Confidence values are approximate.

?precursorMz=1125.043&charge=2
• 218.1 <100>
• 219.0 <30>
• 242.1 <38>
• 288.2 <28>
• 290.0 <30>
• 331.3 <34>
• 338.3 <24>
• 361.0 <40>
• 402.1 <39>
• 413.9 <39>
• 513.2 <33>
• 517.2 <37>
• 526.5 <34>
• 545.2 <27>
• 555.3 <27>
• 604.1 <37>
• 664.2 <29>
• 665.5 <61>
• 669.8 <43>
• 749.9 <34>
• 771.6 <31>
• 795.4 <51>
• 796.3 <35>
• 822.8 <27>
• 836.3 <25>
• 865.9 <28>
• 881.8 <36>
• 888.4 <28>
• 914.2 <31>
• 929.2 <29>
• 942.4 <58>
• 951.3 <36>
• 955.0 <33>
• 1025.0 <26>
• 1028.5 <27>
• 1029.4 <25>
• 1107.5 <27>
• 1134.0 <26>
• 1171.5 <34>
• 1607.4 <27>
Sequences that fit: {"IQSEAEHFLDVSAMSSDAIAK": 0.99}
Molecular formula: C96H153N25O35S
Theoretical neutral mass: 2248.0682 Da
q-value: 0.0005
Neutral mass: 2248.071 Da
Residues whose order the peaks leave open: I1-Q2, S3-H7, L9-S15, A20-K21
Ion assignments: y2+ 218.1; y3+ 331.3; y4+ 402.1; y5+ 517.2; y6+ 604.1; b2+ 242.1; b7+ 795.4; b8+ 942.4

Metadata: Derived from Arabidopsis thaliana. Sample details: material: inflorescence. Digestion: trypsin. Spectra were acquired by HCD fragmentation; the instrument was Orbitrap Fusion. Expect fragment mass errors of up to 0.5 m/z.